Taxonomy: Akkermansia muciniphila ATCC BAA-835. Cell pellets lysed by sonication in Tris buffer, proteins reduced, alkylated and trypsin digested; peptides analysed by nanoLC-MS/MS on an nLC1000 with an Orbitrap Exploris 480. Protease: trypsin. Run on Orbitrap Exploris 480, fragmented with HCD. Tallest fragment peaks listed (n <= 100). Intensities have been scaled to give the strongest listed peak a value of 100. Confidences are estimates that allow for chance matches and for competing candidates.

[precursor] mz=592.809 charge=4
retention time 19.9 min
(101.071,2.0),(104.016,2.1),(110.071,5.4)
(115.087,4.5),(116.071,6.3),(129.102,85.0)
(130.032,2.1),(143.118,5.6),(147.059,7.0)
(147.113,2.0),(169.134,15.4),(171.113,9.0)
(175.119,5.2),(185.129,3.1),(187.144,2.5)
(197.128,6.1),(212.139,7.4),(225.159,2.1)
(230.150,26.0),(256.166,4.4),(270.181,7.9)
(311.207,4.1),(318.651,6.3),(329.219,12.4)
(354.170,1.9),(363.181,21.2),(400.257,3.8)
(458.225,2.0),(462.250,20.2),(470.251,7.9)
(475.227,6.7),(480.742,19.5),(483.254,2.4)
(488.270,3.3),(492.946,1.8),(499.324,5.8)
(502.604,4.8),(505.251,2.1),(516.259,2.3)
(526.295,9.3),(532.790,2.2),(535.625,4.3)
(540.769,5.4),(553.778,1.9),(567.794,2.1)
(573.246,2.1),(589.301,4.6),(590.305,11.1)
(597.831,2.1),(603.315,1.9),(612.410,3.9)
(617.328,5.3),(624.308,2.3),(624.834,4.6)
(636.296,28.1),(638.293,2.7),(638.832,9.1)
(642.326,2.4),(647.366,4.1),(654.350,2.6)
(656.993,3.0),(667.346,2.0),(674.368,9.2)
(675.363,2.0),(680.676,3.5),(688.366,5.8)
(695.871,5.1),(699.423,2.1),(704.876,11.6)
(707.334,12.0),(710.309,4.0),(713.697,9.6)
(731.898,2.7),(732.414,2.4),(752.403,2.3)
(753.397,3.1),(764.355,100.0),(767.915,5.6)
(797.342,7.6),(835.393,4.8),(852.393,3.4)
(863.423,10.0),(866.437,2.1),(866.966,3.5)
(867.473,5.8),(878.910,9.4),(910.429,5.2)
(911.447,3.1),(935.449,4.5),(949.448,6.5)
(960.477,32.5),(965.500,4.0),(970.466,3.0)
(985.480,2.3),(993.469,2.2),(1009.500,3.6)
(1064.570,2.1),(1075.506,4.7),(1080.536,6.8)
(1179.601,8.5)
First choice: VAVISHDDKVDPVGACVGM[+15.9949]RGAR (confidence 0.90)
Modifications: oxidation on M19; Cleavages seen: 9 of 22; Source protein: Transcription termination/antitermination protein NusA (nusA, B2UQQ4); Protein's organism: Akkermansia muciniphila
Ion assignments: 110.071 [immonium H] | 143.118 [a2] | 171.113 [b2] | 175.119 [y1] | 270.181 [b3] | 483.254 [b9^2] | 532.790 [b10^2] | 590.305 [b11^2] | 638.832 [b12^2] | 688.366 [b13^2] | 752.403 [b15^2] | 965.500 [b9] | 993.469 [y10] | 1064.570 [b10] | 1075.506 [y11-17] | 1179.601 [b11]